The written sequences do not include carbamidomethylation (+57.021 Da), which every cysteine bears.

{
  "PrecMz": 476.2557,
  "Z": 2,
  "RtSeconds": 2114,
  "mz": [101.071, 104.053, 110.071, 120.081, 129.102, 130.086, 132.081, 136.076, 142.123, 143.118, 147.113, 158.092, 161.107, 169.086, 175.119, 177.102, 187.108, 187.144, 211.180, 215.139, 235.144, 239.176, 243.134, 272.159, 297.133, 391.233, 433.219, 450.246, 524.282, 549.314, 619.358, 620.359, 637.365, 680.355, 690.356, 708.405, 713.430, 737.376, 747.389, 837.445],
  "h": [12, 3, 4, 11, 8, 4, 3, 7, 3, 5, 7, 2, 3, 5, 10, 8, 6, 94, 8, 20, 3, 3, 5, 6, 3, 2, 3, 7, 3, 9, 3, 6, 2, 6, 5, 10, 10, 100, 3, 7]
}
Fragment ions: 101.07: immonium Q, 104.05: immonium M, 120.08: immonium F, 158.09: y1-NH3+, 175.12: y1+, 187.14: a2+, 215.14: b2+, 272.16: b3+, 433.22: y3-NH3+, 450.25: y3+, 549.31: y4+, 680.36: y5+, 737.38: y6+
Rank 1: TIGMVFQR
Estimated confidence: 0.99
Mods: none
Molecular formula: C42H70N12O11S
Monoisotopic mass: 950.5008 Da
Error: -4.1 ppm
Cleavages seen: 5 of 7
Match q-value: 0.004
Precursor neutral mass: 950.497 Da
Order taken from the database: T1-I2, F6-Q7

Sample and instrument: Protein digestion was performed with trypsin. Data were collected with HCD fragmentation on Orbitrap Exploris 480.